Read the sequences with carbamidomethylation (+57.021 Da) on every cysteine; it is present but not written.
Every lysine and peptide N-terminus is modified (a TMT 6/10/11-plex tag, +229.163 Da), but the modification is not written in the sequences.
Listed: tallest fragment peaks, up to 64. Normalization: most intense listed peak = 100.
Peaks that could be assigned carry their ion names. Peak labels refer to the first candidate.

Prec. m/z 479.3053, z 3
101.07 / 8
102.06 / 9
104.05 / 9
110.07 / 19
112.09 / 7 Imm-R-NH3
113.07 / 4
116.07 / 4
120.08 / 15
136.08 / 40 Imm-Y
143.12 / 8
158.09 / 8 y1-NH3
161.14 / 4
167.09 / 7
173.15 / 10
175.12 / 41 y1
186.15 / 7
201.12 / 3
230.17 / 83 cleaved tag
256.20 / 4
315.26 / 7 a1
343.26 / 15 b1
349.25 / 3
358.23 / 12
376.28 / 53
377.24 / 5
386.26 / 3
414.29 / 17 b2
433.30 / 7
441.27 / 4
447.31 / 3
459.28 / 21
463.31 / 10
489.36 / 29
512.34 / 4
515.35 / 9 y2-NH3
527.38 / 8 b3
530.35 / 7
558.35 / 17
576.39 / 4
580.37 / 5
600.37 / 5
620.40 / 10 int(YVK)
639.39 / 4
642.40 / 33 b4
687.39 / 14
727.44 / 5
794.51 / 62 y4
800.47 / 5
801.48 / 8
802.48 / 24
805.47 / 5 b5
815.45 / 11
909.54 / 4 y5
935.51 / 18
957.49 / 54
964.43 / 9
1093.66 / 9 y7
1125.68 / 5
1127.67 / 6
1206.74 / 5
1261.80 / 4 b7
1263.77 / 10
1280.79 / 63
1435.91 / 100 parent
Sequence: LALDYVKR, probability 0.99
Calculated monoisotopic mass: 1434.8964 Da; Matched intensity: 46%; Cleavages seen: 6 of 7; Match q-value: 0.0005; Taxon: Cupriavidus necator; Stretches of unproven order: V6-K7

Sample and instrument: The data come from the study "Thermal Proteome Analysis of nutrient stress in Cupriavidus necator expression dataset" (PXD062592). Sample origin: Cupriavidus necator H16. Protein cleavage by trypsin. MS used: Q Exactive. Fragments with a clear isotope pattern were recalculated as singly charged ions.